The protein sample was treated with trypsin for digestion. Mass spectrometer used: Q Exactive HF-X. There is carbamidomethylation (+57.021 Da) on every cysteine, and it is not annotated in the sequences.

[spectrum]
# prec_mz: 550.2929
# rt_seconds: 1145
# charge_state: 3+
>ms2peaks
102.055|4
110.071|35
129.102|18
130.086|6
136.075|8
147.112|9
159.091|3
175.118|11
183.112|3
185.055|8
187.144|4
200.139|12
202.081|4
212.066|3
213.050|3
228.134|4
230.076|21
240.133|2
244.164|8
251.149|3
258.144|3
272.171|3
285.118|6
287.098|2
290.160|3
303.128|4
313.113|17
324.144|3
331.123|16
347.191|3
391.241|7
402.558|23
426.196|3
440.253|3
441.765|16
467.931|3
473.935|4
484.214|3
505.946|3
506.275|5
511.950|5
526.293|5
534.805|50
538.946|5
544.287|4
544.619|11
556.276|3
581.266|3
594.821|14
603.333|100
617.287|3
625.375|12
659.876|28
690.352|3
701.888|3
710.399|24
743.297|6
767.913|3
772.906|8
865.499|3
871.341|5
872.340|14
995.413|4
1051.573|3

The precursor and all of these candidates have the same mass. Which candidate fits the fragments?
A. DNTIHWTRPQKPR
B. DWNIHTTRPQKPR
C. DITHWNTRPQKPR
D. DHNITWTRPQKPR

Answer: A
Series b and y, matched ions: 12 for A, 5 for B, 5 for C and 7 for D.

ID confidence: 99%
Fragment matches: 175.118 y1 | 272.171 y2 | 625.375 y5 | 391.241 y6++ | 441.765 y7++ | 534.805 y8++ | 603.333 y9++ | 659.876 y10++ | 440.253 y10+++ | 710.399 y11++ | 473.935 y11+++ | 511.950 y12+++ | 230.076 b2 | 331.123 b3 | 581.266 b5 | 865.499 y7-NH3 | 1051.573 y8-NH3 | 526.293 y8-NH3++ | 594.821 y9-NH3++ | 701.888 y11-NH3++ | 212.066 b2-H2O | 213.050 b2-NH3 | 313.113 b3-H2O | 426.196 b4-H2O | 202.081 a2 | 303.128 a3 | 544.287 prec-H2O+++ | 544.619 prec-NH3+++ | 251.149 internal-IH | 324.144 internal-HW | 110.071 imm H | 159.091 imm W